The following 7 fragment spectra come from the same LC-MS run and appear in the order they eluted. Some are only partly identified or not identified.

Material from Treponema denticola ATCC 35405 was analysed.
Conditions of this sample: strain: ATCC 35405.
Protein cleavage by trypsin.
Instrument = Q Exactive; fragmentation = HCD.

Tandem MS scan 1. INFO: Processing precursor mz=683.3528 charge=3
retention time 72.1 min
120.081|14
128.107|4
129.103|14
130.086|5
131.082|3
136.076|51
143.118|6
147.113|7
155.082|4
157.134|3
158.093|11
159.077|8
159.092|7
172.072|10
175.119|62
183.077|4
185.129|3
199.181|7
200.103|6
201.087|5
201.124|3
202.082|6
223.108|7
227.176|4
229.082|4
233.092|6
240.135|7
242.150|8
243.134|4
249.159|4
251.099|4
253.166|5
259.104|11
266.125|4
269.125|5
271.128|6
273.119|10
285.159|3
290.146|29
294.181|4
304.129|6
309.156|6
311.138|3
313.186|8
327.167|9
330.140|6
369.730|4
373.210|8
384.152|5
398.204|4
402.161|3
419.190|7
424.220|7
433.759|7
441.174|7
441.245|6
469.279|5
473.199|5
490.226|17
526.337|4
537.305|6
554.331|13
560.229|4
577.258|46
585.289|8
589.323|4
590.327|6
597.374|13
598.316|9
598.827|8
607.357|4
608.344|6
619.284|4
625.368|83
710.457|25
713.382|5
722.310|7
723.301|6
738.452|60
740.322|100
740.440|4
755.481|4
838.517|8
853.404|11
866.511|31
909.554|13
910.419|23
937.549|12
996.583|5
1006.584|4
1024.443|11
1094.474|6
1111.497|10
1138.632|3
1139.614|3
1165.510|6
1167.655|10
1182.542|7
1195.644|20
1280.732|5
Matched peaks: {"a1": 128.107, "internal-AS-CO": 131.082, "imm. Y": 136.076, "internal-LA-CO": 157.134, "y1-NH3": 158.093, "internal-AS": 159.077, "internal-NG": 172.072, "y1": 175.119, "internal-AE-H2O": 183.077, "internal-LA": 185.129, "internal-QA": 200.103, "internal-AE": 201.087, "internal-SN": 202.082, "internal-IQ": 242.150, "internal-EL": 243.134, "internal-SNG": 259.104, "y2-NH3": 273.119, "y2": 290.146, "b5²⁺": 313.186, "internal-ASNG": 330.140, "b6²⁺": 369.730, "y3-NH3": 402.161, "y3": 419.190, "b3-NH3": 424.220, "b7²⁺": 433.759, "b3": 441.245, "b8²⁺": 469.279, "y4-NH3": 473.199, "y4": 490.226, "a4": 526.337, "b4-NH3": 537.305, "b4": 554.331, "y5-NH3": 560.229, "y5": 577.258, "b11-H2O²⁺": 589.323, "a5": 597.374, "b5-H2O": 607.357, "b5-NH3": 608.344, "b5": 625.368, "a6": 710.457, "y6-H2O": 722.310, "y6-NH3": 723.301, "b6": 738.452, "y6": 740.322, "a7": 838.517, "y7": 853.404, "b7": 866.511, "a8": 909.554, "b8": 937.549, "y10-NH3": 1094.474, "y10": 1111.497, "b10": 1138.632, "y11-NH3": 1165.510, "a11": 1167.655, "y11": 1182.542, "b11": 1195.644}
Top hit: [Acetyl]-LRELAIQASNGIYSAEDR (90%)

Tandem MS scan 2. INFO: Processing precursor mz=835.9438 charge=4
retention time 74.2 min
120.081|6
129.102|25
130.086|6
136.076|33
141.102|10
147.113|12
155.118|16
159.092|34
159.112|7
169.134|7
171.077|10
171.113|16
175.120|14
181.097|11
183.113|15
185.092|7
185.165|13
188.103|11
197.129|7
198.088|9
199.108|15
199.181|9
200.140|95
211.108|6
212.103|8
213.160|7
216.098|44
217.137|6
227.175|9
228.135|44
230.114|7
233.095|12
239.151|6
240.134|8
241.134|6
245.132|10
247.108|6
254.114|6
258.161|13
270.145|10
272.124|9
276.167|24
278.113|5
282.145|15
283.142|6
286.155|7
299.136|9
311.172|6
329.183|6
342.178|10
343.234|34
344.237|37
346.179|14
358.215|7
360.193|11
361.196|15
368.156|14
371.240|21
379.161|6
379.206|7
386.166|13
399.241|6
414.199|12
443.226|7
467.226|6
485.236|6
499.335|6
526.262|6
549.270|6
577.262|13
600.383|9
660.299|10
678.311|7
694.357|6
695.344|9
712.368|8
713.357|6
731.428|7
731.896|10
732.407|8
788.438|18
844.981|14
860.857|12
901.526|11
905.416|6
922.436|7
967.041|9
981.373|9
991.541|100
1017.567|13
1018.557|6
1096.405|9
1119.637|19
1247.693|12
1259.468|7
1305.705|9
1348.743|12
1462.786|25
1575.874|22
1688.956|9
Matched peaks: {"imm. Y": 136.076, "internal-VP-CO": 169.134, "internal-PT-CO": 171.113, "y1": 175.120, "internal-PT-H2O": 181.097, "internal-NT-CO": 188.103, "internal-VP": 197.129, "internal-NT-H2O": 198.088, "internal-PT": 199.108, "internal-LI-CO": 199.181, "a2": 200.140, "b2-NH3": 211.108, "internal-TQ-H2O": 212.103, "internal-NT": 216.098, "internal-ML-CO": 217.137, "internal-LI": 227.175, "b2": 228.135, "internal-TQ": 230.114, "internal-TM": 233.095, "internal-ML": 245.132, "internal-NY": 278.113, "internal-INT-H2O": 311.172, "internal-INT": 329.183, "b3": 342.178, "internal-TML": 346.179, "internal-MLI": 358.215, "y3": 371.240, "internal-TNY": 379.161, "internal-PTTN": 414.199, "b4": 443.226, "y4": 499.335, "b5-H2O": 526.262, "internal-PTTNY": 577.262, "y5": 600.383, "internal-PTTNYT": 678.311, "b7-H2O": 712.368, "y6": 731.428, "y12²⁺": 731.896, "y13²⁺": 788.438, "y14²⁺": 844.981, "y15²⁺": 901.526, "y16²⁺": 967.041, "y8": 991.541, "y17²⁺": 1017.567, "y9": 1119.637, "y10": 1247.693, "y22²⁺": 1305.705, "y11": 1348.743, "y12": 1462.786, "y13": 1575.874, "y14": 1688.956}
Top hit: NINTTSVPTTNYTMLIINTQKPYMTKPVR selected as M+1 (99%)

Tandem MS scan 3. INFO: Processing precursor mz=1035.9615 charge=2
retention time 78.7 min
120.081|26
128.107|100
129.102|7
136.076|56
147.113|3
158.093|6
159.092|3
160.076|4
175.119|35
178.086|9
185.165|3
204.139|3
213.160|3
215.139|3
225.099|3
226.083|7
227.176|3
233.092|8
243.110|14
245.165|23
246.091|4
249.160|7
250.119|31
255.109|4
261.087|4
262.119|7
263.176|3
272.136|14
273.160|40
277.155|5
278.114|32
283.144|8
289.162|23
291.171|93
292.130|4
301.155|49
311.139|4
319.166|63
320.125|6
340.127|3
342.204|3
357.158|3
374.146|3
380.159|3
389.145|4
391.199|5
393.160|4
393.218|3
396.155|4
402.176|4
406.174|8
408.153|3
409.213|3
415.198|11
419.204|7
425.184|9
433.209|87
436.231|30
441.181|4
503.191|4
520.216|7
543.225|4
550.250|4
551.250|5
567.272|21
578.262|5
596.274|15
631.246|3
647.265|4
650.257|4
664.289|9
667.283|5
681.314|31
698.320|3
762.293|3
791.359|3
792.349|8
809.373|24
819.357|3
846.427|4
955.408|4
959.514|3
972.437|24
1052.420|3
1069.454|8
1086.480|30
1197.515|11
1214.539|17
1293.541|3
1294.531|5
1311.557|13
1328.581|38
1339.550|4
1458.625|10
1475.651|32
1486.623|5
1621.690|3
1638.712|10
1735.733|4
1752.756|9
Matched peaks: {"imm. F": 120.081, "a1": 128.107, "imm. Y": 136.076, "y1-NH3": 158.093, "y1": 175.119, "internal-NQ": 243.110, "internal-NM": 246.091, "internal-YN-CO": 250.119, "internal-FN": 262.119, "y2-NH3": 272.136, "internal-YN": 278.114, "internal-YF-CO": 283.144, "y2": 289.162, "a2": 291.171, "internal-YQ": 292.130, "b2-H2O": 301.155, "internal-YF": 311.139, "b2": 319.166, "internal-NMF": 393.160, "internal-QNY": 406.174, "b3-H2O": 415.198, "y3-NH3": 419.204, "internal-NYF": 425.184, "b3": 433.209, "y3": 436.231, "internal-YNY": 441.181, "internal-NQNY": 520.216, "y4-NH3": 550.250, "y4": 567.272, "b4-H2O": 578.262, "b4": 596.274, "y5-NH3": 664.289, "y5": 681.314, "y6-NH3": 792.349, "y6": 809.373, "y7-NH3": 955.408, "y7": 972.437, "y8-NH3": 1069.454, "y8": 1086.480, "y9-NH3": 1197.515, "y9": 1214.539, "y10-NH3": 1311.557, "y10": 1328.581, "y11-NH3": 1458.625, "y11": 1475.651, "y12-NH3": 1621.690, "y12": 1638.712, "y13-NH3": 1735.733, "y13": 1752.756}
Top hit: [Acetyl]-LYNYFNQNYQNMFNR (80%)

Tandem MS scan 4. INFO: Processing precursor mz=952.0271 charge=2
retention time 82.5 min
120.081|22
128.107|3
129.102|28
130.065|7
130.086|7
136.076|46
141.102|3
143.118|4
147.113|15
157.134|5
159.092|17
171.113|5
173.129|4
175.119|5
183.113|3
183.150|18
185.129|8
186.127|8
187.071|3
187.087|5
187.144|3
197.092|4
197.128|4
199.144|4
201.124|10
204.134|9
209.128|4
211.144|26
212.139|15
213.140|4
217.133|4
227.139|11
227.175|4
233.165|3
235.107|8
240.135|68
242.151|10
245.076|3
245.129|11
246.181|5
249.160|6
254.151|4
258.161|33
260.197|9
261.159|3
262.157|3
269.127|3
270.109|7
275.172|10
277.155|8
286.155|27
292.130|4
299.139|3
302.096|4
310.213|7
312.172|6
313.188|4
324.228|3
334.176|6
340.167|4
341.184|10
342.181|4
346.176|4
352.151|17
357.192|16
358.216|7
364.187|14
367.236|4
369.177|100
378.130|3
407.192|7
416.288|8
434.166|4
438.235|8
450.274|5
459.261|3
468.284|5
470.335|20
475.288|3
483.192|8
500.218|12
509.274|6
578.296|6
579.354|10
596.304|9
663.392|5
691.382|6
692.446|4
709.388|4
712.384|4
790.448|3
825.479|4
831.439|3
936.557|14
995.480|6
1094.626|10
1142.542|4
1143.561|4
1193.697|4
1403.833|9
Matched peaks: {"imm. F": 120.081, "y1-H2O": 129.102, "y1-NH3": 130.086, "imm. Y": 136.076, "internal-GL-CO": 143.118, "y1": 147.113, "internal-GL": 171.113, "internal-PL-CO": 183.150, "internal-PL": 211.144, "a2": 212.139, "internal-PF-CO": 217.133, "internal-FI-CO": 233.165, "b2": 240.135, "internal-PF": 245.129, "y2": 246.181, "internal-IY-CO": 249.160, "internal-FI": 261.159, "internal-IY": 277.155, "internal-PLV": 310.213, "internal-IYG": 334.176, "a3": 341.184, "internal-TPF": 346.176, "b3-NH3": 352.151, "internal-PFI": 358.216, "internal-PLVG": 367.236, "b3": 369.177, "y4": 416.288, "internal-TPFI": 459.261, "internal-PLVGT": 468.284, "b4-NH3": 483.192, "b4": 500.218, "internal-PFIYG": 578.296, "y5": 579.354, "internal-PFIYGL": 691.382, "y8": 936.557, "y10": 1094.626, "y11": 1193.697, "y13": 1403.833}
Top hit: [Delta:H(2)C(2)]-VNEMPLVGTPFIYGLVK (85%)

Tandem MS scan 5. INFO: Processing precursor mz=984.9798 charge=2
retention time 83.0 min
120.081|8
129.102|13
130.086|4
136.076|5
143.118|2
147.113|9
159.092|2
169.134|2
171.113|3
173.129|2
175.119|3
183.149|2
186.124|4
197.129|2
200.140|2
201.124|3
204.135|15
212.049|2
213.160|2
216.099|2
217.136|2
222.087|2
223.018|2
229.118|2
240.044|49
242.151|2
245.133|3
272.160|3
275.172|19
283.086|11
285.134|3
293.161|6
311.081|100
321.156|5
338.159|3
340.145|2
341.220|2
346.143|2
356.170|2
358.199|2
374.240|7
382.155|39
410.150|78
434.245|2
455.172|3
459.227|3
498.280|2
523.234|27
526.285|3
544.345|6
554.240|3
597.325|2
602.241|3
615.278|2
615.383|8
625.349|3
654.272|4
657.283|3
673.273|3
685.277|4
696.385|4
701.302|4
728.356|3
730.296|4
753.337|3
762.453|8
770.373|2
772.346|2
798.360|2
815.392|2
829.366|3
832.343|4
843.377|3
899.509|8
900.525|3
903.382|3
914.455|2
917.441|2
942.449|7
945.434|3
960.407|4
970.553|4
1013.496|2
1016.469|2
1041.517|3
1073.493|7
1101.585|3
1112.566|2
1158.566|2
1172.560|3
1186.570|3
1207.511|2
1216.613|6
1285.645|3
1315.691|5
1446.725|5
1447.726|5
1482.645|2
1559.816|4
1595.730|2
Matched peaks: none
Top hit: no reliable match

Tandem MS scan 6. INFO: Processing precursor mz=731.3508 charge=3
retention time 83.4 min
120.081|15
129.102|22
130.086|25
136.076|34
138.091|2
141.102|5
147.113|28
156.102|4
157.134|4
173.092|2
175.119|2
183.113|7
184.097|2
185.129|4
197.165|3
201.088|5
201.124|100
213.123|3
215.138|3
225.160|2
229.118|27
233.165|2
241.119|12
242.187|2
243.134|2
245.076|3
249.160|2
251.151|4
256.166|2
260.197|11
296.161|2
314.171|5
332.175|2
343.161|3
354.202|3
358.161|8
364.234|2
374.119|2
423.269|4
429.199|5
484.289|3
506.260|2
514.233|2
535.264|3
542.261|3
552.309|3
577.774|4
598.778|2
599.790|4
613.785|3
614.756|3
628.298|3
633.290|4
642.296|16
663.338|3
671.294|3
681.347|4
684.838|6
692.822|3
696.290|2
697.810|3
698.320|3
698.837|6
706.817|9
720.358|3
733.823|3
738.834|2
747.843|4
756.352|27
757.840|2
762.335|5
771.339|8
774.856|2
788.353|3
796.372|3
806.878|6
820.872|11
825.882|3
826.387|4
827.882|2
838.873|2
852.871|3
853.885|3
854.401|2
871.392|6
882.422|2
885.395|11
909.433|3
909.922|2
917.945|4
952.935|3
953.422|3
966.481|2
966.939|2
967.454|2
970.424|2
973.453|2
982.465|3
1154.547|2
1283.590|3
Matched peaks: {"y1-H2O": 129.102, "y1-NH3": 130.086, "imm. Y": 136.076, "y1": 147.113, "internal-AL-CO": 157.134, "internal-EA-CO": 173.092, "internal-AL": 185.129, "internal-EA": 201.088, "a2": 201.124, "internal-LE-CO": 215.138, "b2": 229.118, "y2-H2O": 242.187, "internal-LE": 243.134, "internal-DE": 245.076, "internal-ALA": 256.166, "y2": 260.197, "internal-LEA-H2O": 296.161, "internal-LEA": 314.171, "y5-H2O²⁺": 332.175, "b3": 358.161, "internal-DEE": 374.119, "b4": 429.199, "y4": 552.309, "y5-H2O": 663.338, "y5": 681.347, "y12²⁺": 733.823, "y6": 796.372, "y14²⁺": 825.882, "y14²⁺ M+1": 826.387, "y15²⁺": 882.422, "y16-NH3²⁺": 909.433, "y16²⁺": 917.945, "y8": 966.481, "y17-H2O²⁺": 973.453, "y17²⁺": 982.465, "b12": 1283.590}
Top hit: DLEALAIGLYEGIDEEYLK plus a calcium ion in place of two protons (+37.947 Da), site not determined (90%)

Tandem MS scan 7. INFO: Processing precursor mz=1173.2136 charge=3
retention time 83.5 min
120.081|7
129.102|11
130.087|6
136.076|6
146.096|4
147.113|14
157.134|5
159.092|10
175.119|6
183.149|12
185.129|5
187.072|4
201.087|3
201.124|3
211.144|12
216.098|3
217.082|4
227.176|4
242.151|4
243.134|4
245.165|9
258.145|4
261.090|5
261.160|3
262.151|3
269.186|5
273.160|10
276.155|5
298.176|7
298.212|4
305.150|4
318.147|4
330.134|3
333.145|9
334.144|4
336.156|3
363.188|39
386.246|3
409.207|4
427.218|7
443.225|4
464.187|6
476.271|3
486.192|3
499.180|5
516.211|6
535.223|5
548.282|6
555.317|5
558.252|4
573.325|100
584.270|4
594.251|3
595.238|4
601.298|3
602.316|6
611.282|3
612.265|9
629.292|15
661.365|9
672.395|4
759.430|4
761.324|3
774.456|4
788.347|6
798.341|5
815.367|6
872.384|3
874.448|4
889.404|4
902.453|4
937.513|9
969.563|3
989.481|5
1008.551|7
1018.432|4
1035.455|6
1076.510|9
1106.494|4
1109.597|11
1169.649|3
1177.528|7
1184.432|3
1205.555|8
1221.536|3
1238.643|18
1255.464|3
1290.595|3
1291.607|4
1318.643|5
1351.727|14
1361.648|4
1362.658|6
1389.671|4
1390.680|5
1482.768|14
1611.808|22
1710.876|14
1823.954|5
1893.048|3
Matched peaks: {"y1-H2O": 129.102, "y1-NH3": 130.087, "imm. Y": 136.076, "y1": 147.113, "internal-AL-CO": 157.134, "imm. W": 159.092, "internal-PI-CO": 183.149, "internal-AL": 185.129, "b2": 187.072, "internal-EA": 201.087, "internal-IS": 201.124, "internal-PI": 211.144, "internal-TN": 216.098, "internal-DT": 217.082, "internal-LL": 227.176, "internal-IE": 243.134, "y2-H2O": 258.145, "y2": 276.155, "internal-PIS": 298.176, "internal-ALL": 298.212, "y3": 363.188, "internal-PISE": 427.218, "internal-TNNI": 443.225, "y4": 476.271, "b5-NH3": 499.180, "b5": 516.211, "y5-H2O": 555.317, "y5": 573.325, "a6": 601.298, "b6-H2O": 611.282, "b6-NH3": 612.265, "b6": 629.292, "y6": 672.395, "y7": 759.430, "b7-NH3": 798.341, "b7": 815.367, "b8": 872.384, "y8": 874.448, "y9": 989.481, "b9-NH3": 1018.432, "b9": 1035.455, "y10": 1076.510, "y11": 1205.555, "b10": 1221.536, "y12": 1318.643, "y13": 1389.671, "y13 M+1": 1390.680}
Top hit: ADTNNIWGYWSDEM[Oxidation]EALLAIESDDSVPISEK selected as M+3 (75%); else ADTNNIWGYW[Oxidation]SDEMEALLAIESDDSVPISEK selected as M+3 (10%)